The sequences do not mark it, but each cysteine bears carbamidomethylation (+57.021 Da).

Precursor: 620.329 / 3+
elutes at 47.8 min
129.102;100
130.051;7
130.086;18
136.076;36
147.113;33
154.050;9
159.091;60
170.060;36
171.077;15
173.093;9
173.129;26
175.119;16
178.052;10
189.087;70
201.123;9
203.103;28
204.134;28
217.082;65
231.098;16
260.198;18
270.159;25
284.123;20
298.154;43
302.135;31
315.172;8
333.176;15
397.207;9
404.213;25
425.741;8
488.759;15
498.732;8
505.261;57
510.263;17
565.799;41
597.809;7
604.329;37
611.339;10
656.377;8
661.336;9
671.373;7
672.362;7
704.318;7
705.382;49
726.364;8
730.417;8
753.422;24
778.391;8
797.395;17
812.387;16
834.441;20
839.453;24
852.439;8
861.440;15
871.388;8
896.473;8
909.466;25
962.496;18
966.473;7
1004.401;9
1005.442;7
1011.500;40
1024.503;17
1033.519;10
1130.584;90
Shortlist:
1. WKEATIPGHLN[+0.9840]SYTIK | 98%
Modified residues: deamidation on N11; Molecular formula: C86H131N21O25; Theoretical neutral mass: 1857.9625 Da; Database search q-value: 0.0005; Protein match: Fibronectin (FN1, P02751); Protein positions: 654-669; Observed mass: 1857.965 Da; Residues whose order the peaks leave open: W1-I6, S12-T14
Ions assigned: 147.113 y1 +K, 260.198 y2 +I, 611.339 y5 +SYT, 726.364 y6 +N[+0.9840], 839.453 y7 +L, 488.759 y8^2 +H, 1033.519 y9 +G, 1130.584 y10 +P, 565.799 y10^2, 129.102 y1-H2O, 130.086 y1-NH3, 298.154 b2-NH3, 284.123 int. EAT-H2O, 302.135 int. EAT, 136.076 Y immonium, 159.091 W immonium

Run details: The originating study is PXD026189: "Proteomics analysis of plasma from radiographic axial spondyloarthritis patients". The biological material was derived from Homo sapiens. Sample conditions: material: depleted plasma; treatment: adalimumab; clinical group: axial spondyloarthritis, non-responder. Enzymatic digestion was performed using trypsin. Instrument for these spectra: Q Exactive HF.